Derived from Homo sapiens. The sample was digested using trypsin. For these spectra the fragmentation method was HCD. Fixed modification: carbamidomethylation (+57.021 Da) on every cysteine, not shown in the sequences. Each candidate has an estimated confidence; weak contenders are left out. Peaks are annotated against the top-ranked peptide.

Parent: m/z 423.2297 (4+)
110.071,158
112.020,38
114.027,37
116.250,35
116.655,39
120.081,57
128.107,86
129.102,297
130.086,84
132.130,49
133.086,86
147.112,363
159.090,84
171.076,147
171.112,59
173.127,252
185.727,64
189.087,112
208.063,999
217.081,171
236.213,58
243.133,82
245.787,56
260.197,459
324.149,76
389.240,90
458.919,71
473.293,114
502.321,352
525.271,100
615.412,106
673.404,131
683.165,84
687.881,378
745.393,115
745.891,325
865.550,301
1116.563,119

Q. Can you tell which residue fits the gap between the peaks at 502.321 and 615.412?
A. Gap 113.091: leucine or isoleucine (L/I), residue mass 113.084.

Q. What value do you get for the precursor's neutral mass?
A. 1688.890 Da. Working: subtract the proton mass 1.00728 from the m/z, then multiply by 4.

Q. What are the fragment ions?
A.
m/z 147.112: y1 +K
m/z 260.197: y2 +L
m/z 389.240: y3 +E
m/z 502.321: y4 +I
m/z 615.412: y5 +L
m/z 865.550: y7 +HL
m/z 687.881: y11(2+)
m/z 458.919: y11(3+)
m/z 745.393: y12(2+) +D
m/z 129.102: y1-H2O
m/z 130.086: y1-NH3
m/z 173.127: a2
m/z 189.087: internal TD-CO
m/z 217.081: internal TD
m/z 243.133: internal IE
m/z 110.071: H immonium
m/z 159.090: W immonium

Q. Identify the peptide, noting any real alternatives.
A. VTDGEWHHLLIELK (almost certain, 99%)